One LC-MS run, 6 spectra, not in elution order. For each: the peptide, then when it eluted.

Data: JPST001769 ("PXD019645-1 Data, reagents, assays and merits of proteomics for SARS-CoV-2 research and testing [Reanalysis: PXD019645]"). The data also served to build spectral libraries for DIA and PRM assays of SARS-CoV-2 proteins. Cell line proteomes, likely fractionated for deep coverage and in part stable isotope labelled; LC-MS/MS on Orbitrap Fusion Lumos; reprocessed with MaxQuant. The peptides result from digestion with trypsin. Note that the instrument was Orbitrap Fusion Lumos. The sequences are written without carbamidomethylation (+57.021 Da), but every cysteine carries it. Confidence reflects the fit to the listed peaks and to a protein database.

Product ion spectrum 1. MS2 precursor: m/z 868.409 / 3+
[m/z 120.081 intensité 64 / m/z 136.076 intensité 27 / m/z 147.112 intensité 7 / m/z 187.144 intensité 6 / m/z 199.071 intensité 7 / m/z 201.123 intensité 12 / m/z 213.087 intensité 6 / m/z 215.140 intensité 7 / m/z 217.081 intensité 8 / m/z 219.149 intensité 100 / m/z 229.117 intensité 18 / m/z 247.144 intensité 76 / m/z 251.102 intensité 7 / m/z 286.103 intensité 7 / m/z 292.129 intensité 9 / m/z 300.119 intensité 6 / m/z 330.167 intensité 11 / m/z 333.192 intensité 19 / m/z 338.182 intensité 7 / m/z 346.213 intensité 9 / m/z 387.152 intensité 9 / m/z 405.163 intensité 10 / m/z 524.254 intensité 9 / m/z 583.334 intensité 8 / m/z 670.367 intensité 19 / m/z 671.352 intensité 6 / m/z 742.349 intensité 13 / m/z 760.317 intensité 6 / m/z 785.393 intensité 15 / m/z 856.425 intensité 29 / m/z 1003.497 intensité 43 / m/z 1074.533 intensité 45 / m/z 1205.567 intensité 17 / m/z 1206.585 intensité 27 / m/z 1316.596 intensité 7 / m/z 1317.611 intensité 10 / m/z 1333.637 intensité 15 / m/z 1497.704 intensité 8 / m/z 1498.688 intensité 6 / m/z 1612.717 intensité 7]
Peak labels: 147.112 -> y(1) +K | 333.192 -> y(2) +W | 583.334 -> y(4) +HL | 670.367 -> y(5) +S | 785.393 -> y(6) +D | 856.425 -> y(7) +A | 1003.497 -> y(8) +F | 1074.533 -> y(9) +A | 1205.567 -> y(10) +M | 1333.637 -> y(11) +Q | 247.144 -> b(2) +VF | 346.213 -> b(3) +V | 1316.596 -> y(11)-NH3 | 219.149 -> a(2) | 187.144 -> internal TL-CO | 199.071 -> internal ES-H2O | 201.123 -> internal VE-CO | 215.140 -> internal TL | 217.081 -> internal ES | 229.117 -> internal VE | 292.129 -> internal YQ | 330.167 -> internal TLD | 338.182 -> internal SHL | 405.163 -> internal SSET | 120.081 -> imm. F | 136.076 -> imm. Y | 1317.611 -> y(11)-NH3 13C
Peptide call: VFVESSETLDYQMAFADSHLWK
Match confidence: high
Recorded at 14.5 min

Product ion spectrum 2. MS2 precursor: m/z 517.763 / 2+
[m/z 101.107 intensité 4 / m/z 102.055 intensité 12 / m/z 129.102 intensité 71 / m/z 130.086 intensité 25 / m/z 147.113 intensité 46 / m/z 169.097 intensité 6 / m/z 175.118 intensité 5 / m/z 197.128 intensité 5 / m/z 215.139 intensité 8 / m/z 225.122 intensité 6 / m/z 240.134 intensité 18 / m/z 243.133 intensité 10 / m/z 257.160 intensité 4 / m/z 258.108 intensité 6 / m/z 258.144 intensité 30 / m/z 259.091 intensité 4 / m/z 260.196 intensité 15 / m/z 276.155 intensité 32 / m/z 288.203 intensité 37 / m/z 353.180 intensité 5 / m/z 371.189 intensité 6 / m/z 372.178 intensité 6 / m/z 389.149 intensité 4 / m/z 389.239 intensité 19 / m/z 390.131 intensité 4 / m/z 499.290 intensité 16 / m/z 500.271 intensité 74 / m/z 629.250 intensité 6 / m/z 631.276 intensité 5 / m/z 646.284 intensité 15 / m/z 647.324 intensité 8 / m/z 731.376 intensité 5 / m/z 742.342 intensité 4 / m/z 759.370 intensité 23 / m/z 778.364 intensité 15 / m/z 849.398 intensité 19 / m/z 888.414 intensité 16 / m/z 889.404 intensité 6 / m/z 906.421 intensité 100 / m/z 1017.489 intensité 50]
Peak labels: 147.113 -> y(1) +K | 276.155 -> y(2) +E | 389.239 -> y(3) +L | 647.324 -> y(5) +EE | 778.364 -> y(6) +M | 849.398 -> y(7) +A | 906.421 -> y(8) +G | 257.160 -> b(3) +KGA | 646.284 -> b(6) +MEE | 759.370 -> b(7) +L | 888.414 -> b(8) +E | 129.102 -> y(1)-H2O | 130.086 -> y(1)-NH3 | 258.144 -> y(2)-H2O | 500.271 -> y(4)-H2O | 889.404 -> y(8)-NH3 | 169.097 -> b(2)-NH3 | 240.134 -> b(3)-NH3 | 742.342 -> b(7)-NH3 | 101.107 -> a(1) | 731.376 -> a(7) | 215.139 -> internal EL-CO | 225.122 -> internal EL-H2O | 243.133 -> internal EL | 259.091 -> internal EE | 372.178 -> internal EEL | 389.149 -> internal GAME | 390.131 -> internal MEE | 102.055 -> imm. E
Peptide call: KGAMEELEK
Match confidence: high
Recorded at 4.2 min

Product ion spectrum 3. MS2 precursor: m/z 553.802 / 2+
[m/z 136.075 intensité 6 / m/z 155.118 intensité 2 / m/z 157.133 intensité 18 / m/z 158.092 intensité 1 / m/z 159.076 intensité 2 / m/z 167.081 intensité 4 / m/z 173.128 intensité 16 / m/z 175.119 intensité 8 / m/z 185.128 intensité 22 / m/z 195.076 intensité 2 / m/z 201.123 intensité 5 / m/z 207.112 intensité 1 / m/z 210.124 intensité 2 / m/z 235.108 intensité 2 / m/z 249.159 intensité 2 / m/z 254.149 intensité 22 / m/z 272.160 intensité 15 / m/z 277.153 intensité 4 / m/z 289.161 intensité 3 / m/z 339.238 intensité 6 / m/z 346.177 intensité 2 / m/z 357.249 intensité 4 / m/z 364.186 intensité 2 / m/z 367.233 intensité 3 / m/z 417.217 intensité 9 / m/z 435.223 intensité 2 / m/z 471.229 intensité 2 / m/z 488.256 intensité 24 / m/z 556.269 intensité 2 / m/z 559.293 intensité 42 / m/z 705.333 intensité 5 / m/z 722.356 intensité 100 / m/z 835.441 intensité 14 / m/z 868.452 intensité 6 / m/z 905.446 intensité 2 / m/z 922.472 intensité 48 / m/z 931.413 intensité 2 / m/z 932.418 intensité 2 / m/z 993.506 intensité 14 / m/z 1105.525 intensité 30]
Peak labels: 175.119 -> y(1) +R | 289.161 -> y(2) +N | 417.217 -> y(3) +Q | 488.256 -> y(4) +A | 559.293 -> y(5) +A | 722.356 -> y(6) +Y | 835.441 -> y(7) +I | 922.472 -> y(8) +S | 993.506 -> y(9) +A | 185.128 -> b(2) +LA | 272.160 -> b(3) +S | 158.092 -> y(1)-NH3 | 471.229 -> y(4)-NH3 | 705.333 -> y(6)-NH3 | 905.446 -> y(8)-NH3 | 254.149 -> b(3)-H2O | 367.233 -> b(4)-H2O | 157.133 -> a(2) | 159.076 -> internal AS | 173.128 -> internal SI-CO | 201.123 -> internal SI | 207.112 -> internal YA-CO | 235.108 -> internal YA | 249.159 -> internal IY-CO | 277.153 -> internal IY | 346.177 -> internal SIY-H2O | 364.186 -> internal SIY | 435.223 -> internal ASIY | 136.075 -> imm. Y
Peptide call: LASIYAAQNR
Match confidence: high
Recorded at 6.4 min

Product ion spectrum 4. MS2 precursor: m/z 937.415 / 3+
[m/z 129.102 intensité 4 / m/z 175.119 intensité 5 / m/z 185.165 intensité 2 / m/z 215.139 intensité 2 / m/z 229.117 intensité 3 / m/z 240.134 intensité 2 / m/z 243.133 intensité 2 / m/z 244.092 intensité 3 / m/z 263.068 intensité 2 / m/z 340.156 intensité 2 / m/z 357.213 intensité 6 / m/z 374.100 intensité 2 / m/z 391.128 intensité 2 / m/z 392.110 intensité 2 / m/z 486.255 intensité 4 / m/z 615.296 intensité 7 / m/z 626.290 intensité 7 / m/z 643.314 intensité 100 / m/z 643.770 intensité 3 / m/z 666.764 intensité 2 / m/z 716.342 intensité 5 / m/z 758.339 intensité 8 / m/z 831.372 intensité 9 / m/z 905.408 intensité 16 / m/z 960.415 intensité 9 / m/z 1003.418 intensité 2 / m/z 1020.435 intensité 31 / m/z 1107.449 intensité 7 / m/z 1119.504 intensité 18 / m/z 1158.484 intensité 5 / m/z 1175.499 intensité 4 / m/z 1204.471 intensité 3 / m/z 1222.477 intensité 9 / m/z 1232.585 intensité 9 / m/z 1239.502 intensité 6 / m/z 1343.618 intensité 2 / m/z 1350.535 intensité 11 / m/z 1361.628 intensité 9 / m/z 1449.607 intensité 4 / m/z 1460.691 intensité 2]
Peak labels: 175.119 -> y(1) +R | 643.314 -> y(5) | 758.339 -> y(6) +D | 905.408 -> y(7) +F | 1020.435 -> y(8) +D | 1119.504 -> y(9) +V | 1232.585 -> y(10) +L | 1361.628 -> y(11) +E | 1460.691 -> y(12) +V | 357.213 -> b(3) +KEV | 486.255 -> b(4) +E | 615.296 -> b(5) +E | 716.342 -> b(6) +T | 831.372 -> b(7) +D | 960.415 -> b(8) +E | 1107.449 -> b(9) +M(+15.99) | 1222.477 -> b(10) +D | 1350.535 -> b(11) +Q | 1449.607 -> b(12) +V | 626.290 -> y(5)-NH3 | 1003.418 -> y(8)-NH3 | 1343.618 -> y(11)-H2O | 240.134 -> b(2)-H2O | 1158.484 -> b(10)-CH4SO | 1204.471 -> b(10)-H2O | 666.764 -> b(11)-H2O^2+ | 215.139 -> internal EL-CO | 229.117 -> internal EV | 243.133 -> internal EL | 244.092 -> internal DQ | 263.068 -> internal M(+15.99)D | 374.100 -> internal DEM(+15.99)-H2O | 391.128 -> internal M(+15.99)DQ | 392.110 -> internal DEM(+15.99)
Peptide call: KEVEETDEM(+15.99)DQVELVDFDPNQER
Match confidence: high
Recorded at 10.8 min

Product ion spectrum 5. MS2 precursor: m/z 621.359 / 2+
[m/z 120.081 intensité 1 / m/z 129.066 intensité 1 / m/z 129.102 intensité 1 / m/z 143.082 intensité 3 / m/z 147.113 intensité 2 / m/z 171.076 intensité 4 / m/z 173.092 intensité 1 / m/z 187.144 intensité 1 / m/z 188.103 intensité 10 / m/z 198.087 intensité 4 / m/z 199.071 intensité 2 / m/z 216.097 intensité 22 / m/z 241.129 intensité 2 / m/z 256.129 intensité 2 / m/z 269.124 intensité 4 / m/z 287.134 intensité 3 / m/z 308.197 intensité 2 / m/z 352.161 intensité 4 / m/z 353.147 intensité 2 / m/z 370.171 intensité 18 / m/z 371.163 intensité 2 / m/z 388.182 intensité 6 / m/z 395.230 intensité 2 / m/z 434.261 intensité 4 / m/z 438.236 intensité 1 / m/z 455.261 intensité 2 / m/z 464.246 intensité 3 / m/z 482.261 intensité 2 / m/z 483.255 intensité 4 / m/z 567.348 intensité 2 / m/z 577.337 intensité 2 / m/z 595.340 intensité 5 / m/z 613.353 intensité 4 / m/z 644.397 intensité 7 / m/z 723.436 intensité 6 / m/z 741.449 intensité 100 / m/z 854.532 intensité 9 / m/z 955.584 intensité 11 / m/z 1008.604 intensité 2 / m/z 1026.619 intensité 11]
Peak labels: 147.113 -> y(1) +K | 434.261 -> y(4) +SSL | 644.397 -> y(6) +PI | 741.449 -> y(7) +P | 854.532 -> y(8) +I | 955.584 -> y(9) +T | 1026.619 -> y(10) +A | 216.097 -> b(2) +NT | 287.134 -> b(3) +A | 388.182 -> b(4) +T | 129.102 -> y(1)-H2O | 723.436 -> y(7)-H2O | 1008.604 -> y(10)-H2O | 198.087 -> b(2)-H2O | 199.071 -> b(2)-NH3 | 269.124 -> b(3)-H2O | 370.171 -> b(4)-H2O | 483.255 -> b(5)-H2O | 188.103 -> a(2) | 173.092 -> internal TA | 308.197 -> internal IPP | 395.230 -> internal PPIS | 482.261 -> internal PPISS | 595.340 -> internal PPISSL
Peptide call: NTATIPPISSLK
Match confidence: high
Recorded at 10.1 min

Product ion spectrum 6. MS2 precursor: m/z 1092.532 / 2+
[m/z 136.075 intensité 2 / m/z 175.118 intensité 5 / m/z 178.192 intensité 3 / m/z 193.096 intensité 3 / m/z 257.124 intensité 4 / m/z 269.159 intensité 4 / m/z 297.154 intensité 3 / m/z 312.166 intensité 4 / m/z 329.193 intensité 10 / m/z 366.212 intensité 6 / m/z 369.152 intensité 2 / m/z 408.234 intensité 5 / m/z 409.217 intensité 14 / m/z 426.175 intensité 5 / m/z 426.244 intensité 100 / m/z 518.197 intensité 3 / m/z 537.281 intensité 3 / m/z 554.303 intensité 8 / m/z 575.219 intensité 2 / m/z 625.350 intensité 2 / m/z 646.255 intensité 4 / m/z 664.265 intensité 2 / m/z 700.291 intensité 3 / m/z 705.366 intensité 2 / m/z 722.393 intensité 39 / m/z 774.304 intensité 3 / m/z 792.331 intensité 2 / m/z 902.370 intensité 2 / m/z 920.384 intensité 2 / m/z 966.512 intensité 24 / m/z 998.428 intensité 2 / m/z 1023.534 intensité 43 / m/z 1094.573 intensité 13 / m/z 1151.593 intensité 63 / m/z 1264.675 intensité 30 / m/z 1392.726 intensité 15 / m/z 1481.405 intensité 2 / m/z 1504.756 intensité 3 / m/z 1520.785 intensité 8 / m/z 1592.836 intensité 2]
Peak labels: 175.118 -> y(1) +R | 329.193 -> y(3) +PG | 426.244 -> y(4) +P | 554.303 -> y(5) +Q | 722.393 -> y(7) +PA | 966.512 -> y(9) +PF | 1023.534 -> y(10) +G | 1094.573 -> y(11) +A | 1151.593 -> y(12) +G | 1264.675 -> y(13) +L | 1392.726 -> y(14) +Q | 1520.785 -> y(15) +Q | 664.265 -> b(9) | 792.331 -> b(10) +Q | 920.384 -> b(11) +Q | 312.166 -> y(3)-NH3 | 408.234 -> y(4)-H2O | 409.217 -> y(4)-NH3 | 537.281 -> y(5)-NH3 | 705.366 -> y(7)-NH3 | 518.197 -> b(7)-H2O | 575.219 -> b(8)-H2O | 646.255 -> b(9)-H2O | 902.370 -> b(11)-H2O | 193.096 -> a(2) | 257.124 -> internal QQ | 297.154 -> internal PAQ | 136.075 -> imm. Y
Peptide call: GYGSGGGGAQQLGAGPFPAQPPGR
Match confidence: high
Recorded at 9.9 min